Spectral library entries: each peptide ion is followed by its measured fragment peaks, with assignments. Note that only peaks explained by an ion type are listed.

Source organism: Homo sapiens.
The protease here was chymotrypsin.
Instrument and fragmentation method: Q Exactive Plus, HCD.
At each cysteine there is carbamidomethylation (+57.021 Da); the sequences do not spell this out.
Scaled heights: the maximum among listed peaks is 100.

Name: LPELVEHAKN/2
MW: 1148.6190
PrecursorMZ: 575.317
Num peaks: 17
102.055 11 immonium E
110.071 36 immonium H
133.061 16 y1
183.149 24 a2
211.144 21 b2
261.156 15 y2
315.167 16 y3-NH3
340.186 28 b3
469.250 12 y4
510.263 17 y9-NH3(2+)
518.774 100 y9(2+)
566.313 19 precursor-H2O(2+)
598.299 16 y5
697.361 21 y6
810.445 30 y7
939.492 27 y8
1036.537 13 y9
Probability: 0.99